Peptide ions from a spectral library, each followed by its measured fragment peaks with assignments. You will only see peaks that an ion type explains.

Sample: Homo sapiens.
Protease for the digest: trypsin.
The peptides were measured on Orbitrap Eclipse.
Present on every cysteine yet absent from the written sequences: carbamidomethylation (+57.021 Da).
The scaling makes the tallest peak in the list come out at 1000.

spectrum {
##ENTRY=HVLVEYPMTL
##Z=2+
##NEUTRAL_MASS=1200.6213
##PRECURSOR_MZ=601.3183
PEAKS
(86.096, 159) = immonium L/I
(110.071, 177) = immonium H
(136.075, 306) = immonium Y
(209.140, 146) = a2+
(215.139, 141) = y2-H2O+
(229.099, 141) = internal PM
(233.150, 468) = y2+
(237.134, 326) = b2+
(312.138, 102) = internal PMT-H2O
(330.148, 167) = internal PMT
(332.206, 92) = b3-H2O+
(350.221, 83) = b3+
(419.730, 107) = b7++
(443.233, 192) = y4-H2O+
(461.242, 158) = y4+
(578.332, 355) = b5+
(713.397, 101) = a6+
(741.396, 1000) = b6+
(969.487, 283) = b8+
}
Estimated confidence: near certain

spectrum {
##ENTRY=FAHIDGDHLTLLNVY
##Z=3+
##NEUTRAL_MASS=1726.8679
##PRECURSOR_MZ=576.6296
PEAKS
(120.081, 105) = immonium F
(136.075, 542) = immonium Y
(182.080, 1000) = y1+
(356.172, 246) = b3+
(447.198, 194) = b8++
(503.741, 167) = b9++
(545.260, 610) = b10-H2O++
(554.264, 687) = b10++
(601.802, 596) = b11-H2O++
(610.807, 604) = b11++
(667.351, 251) = b12++
(667.849, 373) = b12++ M+1
(724.370, 407) = b13++
(1107.515, 105) = b10+
}
Estimated confidence: near certain

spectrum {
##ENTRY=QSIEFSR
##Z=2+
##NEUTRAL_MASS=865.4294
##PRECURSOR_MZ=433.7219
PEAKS
(86.096, 651) = immonium L/I
(120.080, 460) = immonium F
(158.092, 141) = y1-NH3+
(175.119, 394) = y1+
(198.086, 235) = b2-H2O+
(262.151, 342) = y2+
(409.219, 605) = y3+
(424.716, 1000) = p-H2O++
(520.251, 177) = y4-H2O+
(538.263, 782) = y4+
(651.348, 425) = y5+
(738.380, 636) = y6+
}
Estimated confidence: near certain

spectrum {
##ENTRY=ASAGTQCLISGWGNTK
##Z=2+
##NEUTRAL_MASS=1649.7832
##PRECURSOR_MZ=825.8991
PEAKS
(147.113, 221) = y1+
(212.102, 241) = b3-H2O+
(230.114, 156) = b3+
(419.226, 393) = y4+
(662.332, 301) = y6+
(749.359, 1000) = y7+
(862.444, 608) = y8+
(975.531, 277) = y9+
(1135.571, 421) = y10+
}
Estimated confidence: near certain